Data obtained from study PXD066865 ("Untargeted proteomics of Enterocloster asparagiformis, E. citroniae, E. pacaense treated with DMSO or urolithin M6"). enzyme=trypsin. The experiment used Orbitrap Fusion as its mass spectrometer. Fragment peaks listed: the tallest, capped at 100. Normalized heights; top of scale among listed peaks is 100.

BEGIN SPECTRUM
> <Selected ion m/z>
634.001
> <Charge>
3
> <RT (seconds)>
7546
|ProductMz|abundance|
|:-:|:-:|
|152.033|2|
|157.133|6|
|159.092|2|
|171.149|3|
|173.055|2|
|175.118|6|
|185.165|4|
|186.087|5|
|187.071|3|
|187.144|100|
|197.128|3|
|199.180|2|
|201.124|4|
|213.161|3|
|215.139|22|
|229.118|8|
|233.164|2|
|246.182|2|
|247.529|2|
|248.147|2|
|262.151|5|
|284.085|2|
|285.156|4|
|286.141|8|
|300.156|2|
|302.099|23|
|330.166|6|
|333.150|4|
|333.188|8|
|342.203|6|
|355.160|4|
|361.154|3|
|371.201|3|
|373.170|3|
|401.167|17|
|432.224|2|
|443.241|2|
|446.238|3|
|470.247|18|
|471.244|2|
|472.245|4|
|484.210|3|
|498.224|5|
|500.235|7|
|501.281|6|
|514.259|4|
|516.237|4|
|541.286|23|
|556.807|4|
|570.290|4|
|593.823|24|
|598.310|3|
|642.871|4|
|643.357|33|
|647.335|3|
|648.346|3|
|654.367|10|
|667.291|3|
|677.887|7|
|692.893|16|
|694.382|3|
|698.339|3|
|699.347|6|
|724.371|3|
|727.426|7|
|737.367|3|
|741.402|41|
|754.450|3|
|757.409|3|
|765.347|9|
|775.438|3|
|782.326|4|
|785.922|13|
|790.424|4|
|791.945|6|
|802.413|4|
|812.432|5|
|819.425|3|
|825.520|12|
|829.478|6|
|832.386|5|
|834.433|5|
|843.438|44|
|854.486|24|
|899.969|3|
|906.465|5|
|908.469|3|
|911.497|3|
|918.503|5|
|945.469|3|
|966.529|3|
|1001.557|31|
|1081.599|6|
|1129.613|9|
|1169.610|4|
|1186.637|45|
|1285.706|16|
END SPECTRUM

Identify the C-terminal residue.
It is arginine (R).

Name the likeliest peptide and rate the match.
  TLDGEVVGQFLSIAHASR, very high, 99%

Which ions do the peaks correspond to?
175.12 -> y(1)+ +R, 262.15 -> y(2)+ +S, 333.19 -> y(3)+ +A, 470.25 -> y(4)+ +H, 541.29 -> y(5)+ +A, 654.37 -> y(6)+ +I, 741.40 -> y(7)+ +S, 371.20 -> y(7)++, 854.49 -> y(8)+ +L, 1001.56 -> y(9)+ +F, 501.28 -> y(9)++, 1129.61 -> y(10)+ +Q, 1186.64 -> y(11)+ +G, 593.82 -> y(11)++, 1285.71 -> y(12)+ +V, 643.36 -> y(12)++, 692.89 -> y(13)++ +V, 757.41 -> y(14)++ +E, 785.92 -> y(15)++ +G, 843.44 -> y(16)++ +D, 899.97 -> y(17)++ +L, 215.14 -> b(2)+ +TL, 330.17 -> b(3)+ +D, 516.24 -> b(5)+ +GE, 724.37 -> y(7)-NH3+, 1169.61 -> y(11)-NH3+, 834.43 -> y(16)-H2O++, 197.13 -> b(2)-H2O+, 498.22 -> b(5)-H2O+, 187.14 -> a(2)+, 173.06 -> internal-DG, 186.09 -> internal-GQ, 187.07 -> internal-GE, 201.12 -> internal-LS, 229.12 -> internal-LD, 285.16 -> internal-VGQ, 286.14 -> internal-LDG, 302.10 -> internal-DGE, 401.17 -> internal-DGEV, 432.22 -> internal-VGQF, 446.24 -> internal-GQFL

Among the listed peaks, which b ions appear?
b2, b3 and b5.

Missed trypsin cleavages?
Missed cleavages: none.

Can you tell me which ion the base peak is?
Assignment for m/z 187.144: a(2)+, i.e. the first 2 residues (TL), charge 1+, minus CO.

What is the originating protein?
NUMOD1 domain-containing DNA-binding protein (WMQ36_18940, A0ABV1D9I6, Enterocloster hominis), residues 89 to 106.